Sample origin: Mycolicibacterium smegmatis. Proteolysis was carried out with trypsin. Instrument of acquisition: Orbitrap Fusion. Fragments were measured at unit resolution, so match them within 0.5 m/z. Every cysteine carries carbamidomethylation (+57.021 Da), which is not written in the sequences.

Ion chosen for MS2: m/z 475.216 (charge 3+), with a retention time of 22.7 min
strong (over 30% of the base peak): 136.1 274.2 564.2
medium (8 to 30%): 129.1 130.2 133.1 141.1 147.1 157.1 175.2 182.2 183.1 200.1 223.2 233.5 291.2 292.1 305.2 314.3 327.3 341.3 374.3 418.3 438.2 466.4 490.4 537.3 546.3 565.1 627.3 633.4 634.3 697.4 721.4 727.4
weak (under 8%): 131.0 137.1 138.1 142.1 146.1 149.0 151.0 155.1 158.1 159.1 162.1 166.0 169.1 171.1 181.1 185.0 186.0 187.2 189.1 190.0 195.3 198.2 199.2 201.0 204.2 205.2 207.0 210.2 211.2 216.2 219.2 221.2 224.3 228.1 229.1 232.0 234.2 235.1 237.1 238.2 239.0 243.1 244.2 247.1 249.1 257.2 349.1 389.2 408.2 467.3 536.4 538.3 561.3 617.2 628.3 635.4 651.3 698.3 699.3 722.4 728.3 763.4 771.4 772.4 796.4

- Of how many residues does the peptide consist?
  13 residues in total.

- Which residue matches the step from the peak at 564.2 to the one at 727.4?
  Difference 163.2, in line with tyrosine (Y) (residue mass 163.1).

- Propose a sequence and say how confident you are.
  KSYGGAYCVM[Oxidation]GSK
ID confidence: 0.99

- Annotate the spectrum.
  129.1 [y1-H2O], 136.1 [immonium Y], 147.1 [y1], 234.2 [y2], 291.2 [y3], 418.3 [b4-H2O], 438.2 [y4], 466.4 [y8²⁺], 537.3 [y5], 538.3 [y5 M+1], 546.3 [b6-H2O], 564.2 [b6], 565.1 [b6 M+1], 697.4 [y6], 698.3 [y6 M+1], 727.4 [b7], 728.3 [b7 M+1]